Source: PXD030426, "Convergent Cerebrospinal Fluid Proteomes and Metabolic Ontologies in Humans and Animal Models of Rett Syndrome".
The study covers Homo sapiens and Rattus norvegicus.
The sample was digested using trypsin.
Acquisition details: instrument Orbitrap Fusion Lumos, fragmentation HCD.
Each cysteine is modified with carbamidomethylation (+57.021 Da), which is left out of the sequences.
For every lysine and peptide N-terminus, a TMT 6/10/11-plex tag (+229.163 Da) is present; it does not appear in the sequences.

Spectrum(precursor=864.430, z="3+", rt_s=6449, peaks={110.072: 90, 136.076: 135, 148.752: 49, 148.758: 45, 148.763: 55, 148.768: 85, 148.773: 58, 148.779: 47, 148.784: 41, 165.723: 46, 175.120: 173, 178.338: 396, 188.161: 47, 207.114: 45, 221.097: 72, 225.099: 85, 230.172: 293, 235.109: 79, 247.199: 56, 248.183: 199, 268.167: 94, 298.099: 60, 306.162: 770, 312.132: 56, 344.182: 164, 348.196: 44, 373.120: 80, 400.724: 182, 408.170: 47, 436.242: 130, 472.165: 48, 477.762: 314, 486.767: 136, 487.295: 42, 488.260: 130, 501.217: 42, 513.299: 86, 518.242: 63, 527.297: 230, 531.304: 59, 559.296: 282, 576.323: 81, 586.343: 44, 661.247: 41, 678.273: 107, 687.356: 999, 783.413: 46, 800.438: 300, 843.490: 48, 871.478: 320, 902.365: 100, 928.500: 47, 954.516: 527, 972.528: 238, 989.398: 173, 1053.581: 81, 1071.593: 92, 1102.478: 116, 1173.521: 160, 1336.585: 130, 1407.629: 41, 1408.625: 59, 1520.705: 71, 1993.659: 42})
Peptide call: EEAQLATVLAYALSSHCPDMR (confidence 99%)
Modifications: only the fixed ones
Theoretical neutral mass: 2590.2722 Da
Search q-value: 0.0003
Source protein: Beta-1,4-glucuronyltransferase 1 (B4GAT1, O43505)
Location: 130-150
Protein's organism: Homo sapiens
Ions assigned: imm H (110.072), imm Y (136.076), y1 (175.120), internal AY-CO (207.114), internal SH (225.099), cleaved tag (230.172), internal AY (235.109), internal HC (298.099), y2 (306.162), internal SSH (312.132), internal LAY (348.196), internal CPD (373.120), y6^2 (408.170), internal SSHC (472.165), b2 (488.260), y4-NH3 (501.217), y4 (518.242), a3 (531.304), b3 (559.296), y5-NH3 (661.247), y5 (678.273), b4 (687.356), b5-NH3 (783.413), b5 (800.438), b6 (871.478), y7 (902.365), b7-H2O (954.516), b7 (972.528), y8 (989.398), b8-H2O (1053.581), b8 (1071.593), y9 (1102.478), y10 (1173.521), y11 (1336.585), y12 (1407.629), y12 13C (1408.625), y13 (1520.705)